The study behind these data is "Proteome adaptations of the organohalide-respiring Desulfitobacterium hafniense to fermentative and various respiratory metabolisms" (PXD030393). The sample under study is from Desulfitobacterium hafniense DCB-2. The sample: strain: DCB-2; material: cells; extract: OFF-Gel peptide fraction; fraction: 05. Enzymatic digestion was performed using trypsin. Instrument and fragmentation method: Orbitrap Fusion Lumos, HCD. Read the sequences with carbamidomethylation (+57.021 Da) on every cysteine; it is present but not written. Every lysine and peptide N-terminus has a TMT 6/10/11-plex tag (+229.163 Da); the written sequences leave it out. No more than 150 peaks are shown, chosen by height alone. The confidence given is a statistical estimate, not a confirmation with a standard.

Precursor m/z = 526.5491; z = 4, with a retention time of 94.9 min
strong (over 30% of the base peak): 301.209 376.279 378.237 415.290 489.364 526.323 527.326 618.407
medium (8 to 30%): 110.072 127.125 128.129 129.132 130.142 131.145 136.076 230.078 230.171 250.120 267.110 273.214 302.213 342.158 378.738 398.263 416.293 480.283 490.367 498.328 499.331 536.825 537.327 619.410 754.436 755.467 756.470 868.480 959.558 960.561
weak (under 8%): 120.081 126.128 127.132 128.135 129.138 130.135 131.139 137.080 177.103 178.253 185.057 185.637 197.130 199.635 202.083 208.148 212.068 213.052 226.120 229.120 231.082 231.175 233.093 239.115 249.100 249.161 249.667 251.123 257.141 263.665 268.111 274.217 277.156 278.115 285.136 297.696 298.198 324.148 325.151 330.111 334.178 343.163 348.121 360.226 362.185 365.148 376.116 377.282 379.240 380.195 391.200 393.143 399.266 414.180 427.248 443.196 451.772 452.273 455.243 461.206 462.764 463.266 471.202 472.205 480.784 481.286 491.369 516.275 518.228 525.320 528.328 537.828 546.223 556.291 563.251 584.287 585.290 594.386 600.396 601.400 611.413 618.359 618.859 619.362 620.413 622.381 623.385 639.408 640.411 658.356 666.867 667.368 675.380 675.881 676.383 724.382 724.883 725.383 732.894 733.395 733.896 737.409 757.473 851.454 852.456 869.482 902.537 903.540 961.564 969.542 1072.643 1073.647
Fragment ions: 110.072 imm H | 120.081 imm F | 126.128 reporter | 127.125 reporter | 127.132 reporter | 128.129 reporter | 128.135 reporter | 129.132 reporter | 129.138 reporter | 130.135 reporter | 130.142 reporter | 131.139 reporter | 131.145 reporter | 136.076 imm Y | 137.080 imm Y M+1 | 202.083 internal-DN-CO | 226.120 internal-PQ | 229.120 internal-ID | 230.078 internal-DN | 230.171 whole tag | 231.082 internal-DN M+1 | 231.175 whole tag M+1 | 239.115 internal-HE-CO | 249.100 internal-HE-H2O | 249.161 internal-YL-CO | 250.120 internal-NY-CO | 251.123 internal-NY-CO M+1 | 257.141 internal-FH-CO | 267.110 internal-HE | 268.111 internal-HE M+1 | 273.214 a1+ | 274.217 a1+ M+1 | 277.156 internal-YL | 278.115 internal-NY | 285.136 internal-FH | 301.209 b1+ | 302.213 b1+ M+1 | 334.178 internal-YLG | 342.158 internal-GFH | 343.163 internal-IDN | 362.185 internal-HEI-H2O | 376.279 y1+ | 377.282 y1+ M+1 | 378.237 y4++ | 378.738 y4++ M+1 | 379.240 y4++ M+2 | 380.195 internal-HEI | 391.200 internal-NYL | 393.143 internal-DNY | 398.263 b2+ | 399.266 b2+ M+1 | 414.180 internal-FHE | 451.772 y5++ | 452.273 y5++ M+1 | 455.243 internal-LGFH | 471.202 internal-GFHE | 472.205 internal-GFHE M+1 | 480.283 y6++ | 480.784 y6++ M+1 | 481.286 y6++ M+2 | 489.364 y2+ | 490.367 y2+ M+1 | 491.369 y2+ M+2 | 498.328 a3+ | 499.331 a3+ M+1 | 536.825 y7++ | 537.327 y7++ M+1 | 537.828 y7++ M+2 | 600.396 y3-H2O+ | 601.400 y3-H2O+ M+1 | 611.413 a4+ | 618.359 y8++ | 618.407 y3+ | 618.859 y8++ M+1 | 619.362 y8++ M+2 | 619.410 y3+ M+1 | 620.413 y3+ M+2 | 622.381 b4-NH3+ | 623.385 b4-NH3+ M+1 | 639.408 b4+ | 640.411 b4+ M+1 | 666.867 y9-NH3++ | 667.368 y9-NH3++ M+1 | 675.380 y9++ | 675.881 y9++ M+1 | 676.383 y9++ M+2 | 724.382 y10-NH3++ | 724.883 y10-NH3++ M+1 | 725.383 y10-NH3++ M+2 | 732.894 y10++ | 733.395 y10++ M+1 | 733.896 y10++ M+2 | 737.409 b5-NH3+ | 754.436 b5+ | 755.467 y4+ | 756.470 y4+ M+1 | 757.473 y4+ M+2 | 851.454 b6-NH3+ | 852.456 b6-NH3+ M+1 | 868.480 b6+ | 869.482 b6+ M+1 | 902.537 y5+ | 903.540 y5+ M+1 | 959.558 y6+ | 960.561 y6+ M+1 | 961.564 y6+ M+2 | 1072.643 y7+ | 1073.647 y7+ M+1
Candidate sequences:
#1 APQIDNYLGFHEIK (high, 99%)
Modifications: only the fixed ones
Monoisotopic mass: 2102.1566 Da
Error: +5.1 ppm
Cleavages seen: 12 of 13
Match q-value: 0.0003
Stretches of unproven order: Q3-I4